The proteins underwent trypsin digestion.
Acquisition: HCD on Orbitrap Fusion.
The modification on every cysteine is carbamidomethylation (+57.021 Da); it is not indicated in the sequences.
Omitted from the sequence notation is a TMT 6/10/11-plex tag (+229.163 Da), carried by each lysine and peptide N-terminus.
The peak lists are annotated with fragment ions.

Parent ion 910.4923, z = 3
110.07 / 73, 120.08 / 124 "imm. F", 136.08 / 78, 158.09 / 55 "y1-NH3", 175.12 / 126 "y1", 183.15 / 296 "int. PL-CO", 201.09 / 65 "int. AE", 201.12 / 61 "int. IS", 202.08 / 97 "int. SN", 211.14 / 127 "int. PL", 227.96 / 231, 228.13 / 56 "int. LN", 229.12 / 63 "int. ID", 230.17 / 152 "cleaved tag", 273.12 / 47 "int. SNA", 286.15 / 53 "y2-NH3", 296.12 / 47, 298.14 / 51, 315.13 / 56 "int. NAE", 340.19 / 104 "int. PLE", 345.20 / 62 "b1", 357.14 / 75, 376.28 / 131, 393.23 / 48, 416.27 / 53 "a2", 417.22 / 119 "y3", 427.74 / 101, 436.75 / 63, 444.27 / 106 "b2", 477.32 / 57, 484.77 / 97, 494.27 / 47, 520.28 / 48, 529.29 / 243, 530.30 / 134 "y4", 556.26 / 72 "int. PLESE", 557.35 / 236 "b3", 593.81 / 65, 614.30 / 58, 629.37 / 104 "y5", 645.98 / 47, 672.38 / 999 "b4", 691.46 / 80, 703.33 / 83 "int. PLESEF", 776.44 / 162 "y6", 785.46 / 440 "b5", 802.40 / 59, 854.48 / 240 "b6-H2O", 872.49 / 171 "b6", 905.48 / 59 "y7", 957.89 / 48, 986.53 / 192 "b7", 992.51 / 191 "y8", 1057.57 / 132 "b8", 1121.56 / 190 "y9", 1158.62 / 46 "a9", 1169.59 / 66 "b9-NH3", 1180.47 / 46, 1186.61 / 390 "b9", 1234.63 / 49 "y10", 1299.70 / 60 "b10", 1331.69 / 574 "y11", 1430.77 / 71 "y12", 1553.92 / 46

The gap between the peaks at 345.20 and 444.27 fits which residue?
A residue mass of 99.07, that of valine (V), matches the observed gap of 99.07.

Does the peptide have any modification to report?
The answer is no.

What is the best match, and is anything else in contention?
DVIDISNAEIVPLESEFVLNQR (0.99)